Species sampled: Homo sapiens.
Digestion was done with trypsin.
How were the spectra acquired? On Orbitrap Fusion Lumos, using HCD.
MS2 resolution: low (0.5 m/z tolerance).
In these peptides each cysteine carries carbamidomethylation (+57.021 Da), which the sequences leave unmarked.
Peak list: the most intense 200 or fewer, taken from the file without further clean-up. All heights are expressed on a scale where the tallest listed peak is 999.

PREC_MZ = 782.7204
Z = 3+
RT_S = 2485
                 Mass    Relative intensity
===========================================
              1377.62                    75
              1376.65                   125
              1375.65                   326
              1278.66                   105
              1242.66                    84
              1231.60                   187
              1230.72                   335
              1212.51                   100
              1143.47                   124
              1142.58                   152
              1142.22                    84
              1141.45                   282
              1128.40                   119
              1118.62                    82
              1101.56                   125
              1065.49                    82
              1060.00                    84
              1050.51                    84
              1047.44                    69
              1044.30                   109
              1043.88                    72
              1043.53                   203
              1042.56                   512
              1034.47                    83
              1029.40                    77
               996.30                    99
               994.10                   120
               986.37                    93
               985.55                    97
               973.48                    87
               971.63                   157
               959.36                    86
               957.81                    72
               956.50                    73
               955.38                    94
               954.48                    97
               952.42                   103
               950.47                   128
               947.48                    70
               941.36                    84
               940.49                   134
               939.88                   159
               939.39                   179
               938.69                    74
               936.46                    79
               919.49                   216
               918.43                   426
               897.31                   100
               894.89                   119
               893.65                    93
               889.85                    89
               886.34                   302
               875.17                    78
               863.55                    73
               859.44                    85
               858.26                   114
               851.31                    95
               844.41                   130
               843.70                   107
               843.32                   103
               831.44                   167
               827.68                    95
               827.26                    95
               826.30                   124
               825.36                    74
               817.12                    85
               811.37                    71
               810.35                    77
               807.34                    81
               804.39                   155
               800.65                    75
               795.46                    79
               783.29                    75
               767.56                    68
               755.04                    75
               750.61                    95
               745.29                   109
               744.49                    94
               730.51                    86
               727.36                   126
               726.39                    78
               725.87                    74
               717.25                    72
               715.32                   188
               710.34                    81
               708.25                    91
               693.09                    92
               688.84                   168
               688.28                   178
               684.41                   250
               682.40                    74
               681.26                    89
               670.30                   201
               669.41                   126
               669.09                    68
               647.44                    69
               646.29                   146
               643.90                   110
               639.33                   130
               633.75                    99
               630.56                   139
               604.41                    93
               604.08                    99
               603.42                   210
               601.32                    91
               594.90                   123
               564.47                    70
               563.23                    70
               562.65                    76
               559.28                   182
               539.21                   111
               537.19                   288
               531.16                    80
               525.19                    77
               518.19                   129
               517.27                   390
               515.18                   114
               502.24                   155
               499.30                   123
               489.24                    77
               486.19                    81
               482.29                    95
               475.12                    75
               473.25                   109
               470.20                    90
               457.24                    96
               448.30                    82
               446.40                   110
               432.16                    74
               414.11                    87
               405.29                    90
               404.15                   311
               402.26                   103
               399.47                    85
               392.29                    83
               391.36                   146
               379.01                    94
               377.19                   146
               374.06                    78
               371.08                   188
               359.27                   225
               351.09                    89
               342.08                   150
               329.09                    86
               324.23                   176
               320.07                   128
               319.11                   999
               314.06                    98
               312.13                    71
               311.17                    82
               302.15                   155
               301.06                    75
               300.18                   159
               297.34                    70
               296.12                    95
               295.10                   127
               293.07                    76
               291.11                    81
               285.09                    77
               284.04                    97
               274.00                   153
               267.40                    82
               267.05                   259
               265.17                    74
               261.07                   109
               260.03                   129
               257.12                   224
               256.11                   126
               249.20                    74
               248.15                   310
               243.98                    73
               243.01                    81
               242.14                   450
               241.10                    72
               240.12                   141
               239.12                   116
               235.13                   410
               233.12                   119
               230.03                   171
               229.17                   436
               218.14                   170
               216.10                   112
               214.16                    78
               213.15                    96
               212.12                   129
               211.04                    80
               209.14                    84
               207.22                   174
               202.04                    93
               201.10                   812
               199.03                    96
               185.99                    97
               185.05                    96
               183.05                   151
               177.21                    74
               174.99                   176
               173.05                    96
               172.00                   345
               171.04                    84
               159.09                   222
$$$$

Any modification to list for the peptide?
None to report.

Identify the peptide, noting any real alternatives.
EVLQKEMLPHVGVSDFCETK, probability 0.99

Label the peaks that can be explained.
201.10 (a2); 1042.56 (y9); 229.17 (b2); 1375.65 (y12); 248.15 (y2); 886.34 (y7); 537.19 (y4); 1141.45 (y10); 603.42 (b10(2+)); 1043.53 (y9 M+1); 688.28 (y12(2+)); 324.23 (b3-H2O); 377.19 (y3); 727.36 (b6); 1376.65 (y12 M+1); 1278.66 (y11); 954.48 (b8-NH3); 985.55 (b17(2+) or y8); 470.20 (b4); 710.34 (b6-NH3); 810.35 (y14(2+))

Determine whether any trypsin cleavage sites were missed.
1 in total, after K5.

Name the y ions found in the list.
y2, y3, y4, y7, y9, y10, y11, y12 and y14.

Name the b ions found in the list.
b2, b4, b6 and b10.

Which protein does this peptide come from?
DNA-directed RNA polymerase II subunit RPB2 (POLR2B, P30876), residues 341 to 360.